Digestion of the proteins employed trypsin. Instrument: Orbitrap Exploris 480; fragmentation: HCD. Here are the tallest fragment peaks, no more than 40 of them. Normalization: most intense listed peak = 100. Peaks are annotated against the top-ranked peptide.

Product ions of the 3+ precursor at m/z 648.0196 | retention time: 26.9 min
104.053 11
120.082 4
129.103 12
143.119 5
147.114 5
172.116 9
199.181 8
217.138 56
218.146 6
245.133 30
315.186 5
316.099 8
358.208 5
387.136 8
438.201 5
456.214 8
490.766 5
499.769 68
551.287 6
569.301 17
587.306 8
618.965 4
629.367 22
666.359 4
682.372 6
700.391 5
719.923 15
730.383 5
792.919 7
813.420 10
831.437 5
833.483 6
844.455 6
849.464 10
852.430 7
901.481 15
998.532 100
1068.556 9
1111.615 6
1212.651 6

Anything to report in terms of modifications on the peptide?
The answer is no.

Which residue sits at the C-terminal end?
Lysine, written K.

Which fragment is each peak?
- 147.114: y1
- 629.367: y6
- 315.186: y6++
- 700.391: y7
- 844.455: y9
- 901.481: y10
- 998.532: y11
- 499.769: y11++
- 1111.615: y12
- 1212.651: y13
- 792.919: y17++
- 849.464: y18++
- 245.133: b2
- 730.383: b7
- 831.437: b8
- 129.103: y1-H2O
- 490.766: y11-H2O++
- 813.420: b8-H2O
- 217.138: a2
- 104.053: immonium M

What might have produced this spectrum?
MLIGDSLTIPGGSAPAKADK
Estimated confidence: very high

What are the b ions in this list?
b2, b7 and b8.

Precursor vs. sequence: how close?
Calculated m/z 648.0153 implies an error of +6.6 ppm.